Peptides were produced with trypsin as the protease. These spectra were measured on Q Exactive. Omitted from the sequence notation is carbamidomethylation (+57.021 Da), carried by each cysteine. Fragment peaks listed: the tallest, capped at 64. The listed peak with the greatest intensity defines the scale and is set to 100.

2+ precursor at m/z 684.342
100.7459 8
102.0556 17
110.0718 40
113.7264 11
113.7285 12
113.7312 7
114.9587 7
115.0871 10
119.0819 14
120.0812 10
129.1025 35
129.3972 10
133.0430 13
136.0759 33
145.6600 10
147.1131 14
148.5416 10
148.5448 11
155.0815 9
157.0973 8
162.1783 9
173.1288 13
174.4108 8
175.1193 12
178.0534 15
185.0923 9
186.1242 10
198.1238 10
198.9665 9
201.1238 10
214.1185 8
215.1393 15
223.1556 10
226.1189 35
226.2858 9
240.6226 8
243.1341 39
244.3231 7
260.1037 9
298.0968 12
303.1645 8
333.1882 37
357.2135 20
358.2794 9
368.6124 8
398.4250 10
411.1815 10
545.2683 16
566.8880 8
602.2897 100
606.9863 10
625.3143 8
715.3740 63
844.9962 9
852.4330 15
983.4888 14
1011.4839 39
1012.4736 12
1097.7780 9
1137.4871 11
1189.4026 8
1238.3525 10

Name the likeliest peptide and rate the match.
LEICHLGPDSAR
Est. probability: 0.99
Runners-up: -

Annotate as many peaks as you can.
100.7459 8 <n/a>
102.0556 17 <imm E>
110.0718 40 <imm H>
113.7264 11 <n/a>
113.7285 12 <n/a>
113.7312 7 <n/a>
114.9587 7 <n/a>
115.0871 10 <n/a>
119.0819 14 <n/a>
120.0812 10 <n/a>
129.1025 35 <n/a>
129.3972 10 <n/a>
133.0430 13 <imm C(cam)>
136.0759 33 <n/a>
145.6600 10 <n/a>
147.1131 14 <n/a>
148.5416 10 <n/a>
148.5448 11 <n/a>
155.0815 9 <n/a>
157.0973 8 <n/a>
162.1783 9 <n/a>
173.1288 13 <n/a>
174.4108 8 <n/a>
175.1193 12 <y1>
178.0534 15 <n/a>
185.0923 9 <n/a>
186.1242 10 <n/a>
198.1238 10 <n/a>
198.9665 9 <n/a>
201.1238 10 <n/a>
214.1185 8 <n/a>
215.1393 15 <a2>
223.1556 10 <n/a>
226.1189 35 <n/a>
226.2858 9 <n/a>
240.6226 8 <n/a>
243.1341 39 <b2>
244.3231 7 <n/a>
260.1037 9 <n/a>
298.0968 12 <n/a>
303.1645 8 <n/a>
333.1882 37 <y3>
357.2135 20 <n/a>
358.2794 9 <n/a>
368.6124 8 <n/a>
398.4250 10 <n/a>
411.1815 10 <internal ICH>
545.2683 16 <y5>
566.8880 8 <n/a>
602.2897 100 <y6>
606.9863 10 <n/a>
625.3143 8 <n/a>
715.3740 63 <y7>
844.9962 9 <n/a>
852.4330 15 <y8>
983.4888 14 <n/a>
1011.4839 39 <n/a>
1012.4736 12 <n/a>
1097.7780 9 <n/a>
1137.4871 11 <n/a>
1189.4026 8 <n/a>
1238.3525 10 <n/a>

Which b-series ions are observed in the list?
b2.

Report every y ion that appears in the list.
y1, y3, y5, y6, y7 and y8.